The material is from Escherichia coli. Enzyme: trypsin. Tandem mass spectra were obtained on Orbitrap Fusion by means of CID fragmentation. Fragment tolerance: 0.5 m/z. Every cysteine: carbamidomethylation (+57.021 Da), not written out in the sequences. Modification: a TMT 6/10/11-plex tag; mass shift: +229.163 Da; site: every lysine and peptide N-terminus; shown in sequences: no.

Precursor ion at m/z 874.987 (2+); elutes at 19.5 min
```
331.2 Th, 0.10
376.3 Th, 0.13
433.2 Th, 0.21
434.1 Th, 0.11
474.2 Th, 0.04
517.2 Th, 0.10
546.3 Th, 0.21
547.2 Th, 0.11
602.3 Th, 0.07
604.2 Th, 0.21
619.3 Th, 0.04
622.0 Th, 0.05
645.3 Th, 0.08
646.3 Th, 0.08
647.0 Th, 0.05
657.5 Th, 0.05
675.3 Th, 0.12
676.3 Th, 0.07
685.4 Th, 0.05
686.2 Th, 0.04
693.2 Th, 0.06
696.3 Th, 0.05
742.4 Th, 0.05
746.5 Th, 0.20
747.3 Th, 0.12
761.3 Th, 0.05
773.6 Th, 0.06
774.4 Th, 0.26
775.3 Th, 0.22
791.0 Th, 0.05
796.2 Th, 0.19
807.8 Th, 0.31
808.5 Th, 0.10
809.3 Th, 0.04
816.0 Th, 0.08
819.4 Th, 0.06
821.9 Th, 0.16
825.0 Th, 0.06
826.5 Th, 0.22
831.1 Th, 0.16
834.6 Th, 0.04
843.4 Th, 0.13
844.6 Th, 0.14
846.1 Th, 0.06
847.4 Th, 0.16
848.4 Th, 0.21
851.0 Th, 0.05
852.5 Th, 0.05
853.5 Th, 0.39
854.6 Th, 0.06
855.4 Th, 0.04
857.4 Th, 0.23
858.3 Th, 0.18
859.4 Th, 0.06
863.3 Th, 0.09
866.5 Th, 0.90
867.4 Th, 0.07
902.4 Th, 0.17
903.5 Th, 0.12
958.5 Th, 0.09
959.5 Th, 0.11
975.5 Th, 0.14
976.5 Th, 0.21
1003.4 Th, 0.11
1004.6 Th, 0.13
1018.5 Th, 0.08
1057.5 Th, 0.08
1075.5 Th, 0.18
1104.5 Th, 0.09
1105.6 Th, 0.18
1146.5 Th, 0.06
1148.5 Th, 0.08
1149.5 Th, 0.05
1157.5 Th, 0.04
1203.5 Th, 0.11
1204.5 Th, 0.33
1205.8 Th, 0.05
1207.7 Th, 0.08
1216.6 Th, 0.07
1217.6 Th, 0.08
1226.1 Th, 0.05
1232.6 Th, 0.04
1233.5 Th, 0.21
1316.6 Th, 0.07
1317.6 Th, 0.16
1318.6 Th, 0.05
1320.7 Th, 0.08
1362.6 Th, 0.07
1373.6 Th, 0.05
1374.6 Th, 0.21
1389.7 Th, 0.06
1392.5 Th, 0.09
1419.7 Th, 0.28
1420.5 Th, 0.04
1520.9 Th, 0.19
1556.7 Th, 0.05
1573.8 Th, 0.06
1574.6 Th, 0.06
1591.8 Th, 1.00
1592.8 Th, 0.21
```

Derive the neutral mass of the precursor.
Mass (neutral) 1747.959 Da, computed as (m/z − 1.00728) × 2.

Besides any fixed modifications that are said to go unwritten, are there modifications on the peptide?
Modifications to report: none.

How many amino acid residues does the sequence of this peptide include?
A total of 11 residues.

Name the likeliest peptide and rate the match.
TWQEQTAELGK (0.99)

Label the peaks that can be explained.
[(376.3, "y1"), (433.2, "y2"), (546.3, "y3"), (675.3, "y4"), (746.5, "y5"), (847.4, "y6"), (975.5, "y7"), (1104.5, "y8"), (1232.6, "y9"), (331.2, "b1"), (517.2, "b2"), (645.3, "b3"), (774.4, "b4"), (902.4, "b5"), (1003.4, "b6"), (1203.5, "b8"), (1316.6, "b9"), (1373.6, "b10"), (958.5, "y7-NH3"), (1057.5, "b7-NH3"), (676.3, "y4 iso1"), (747.3, "y5 iso1"), (903.5, "b5 iso1")]

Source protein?
Galactose-1-phosphate uridylyltransferase (galT, P09148), residues 133 to 143.

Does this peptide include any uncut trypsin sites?
None present.

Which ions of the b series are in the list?
b1, b2, b3, b4, b5, b6, b8, b9 and b10.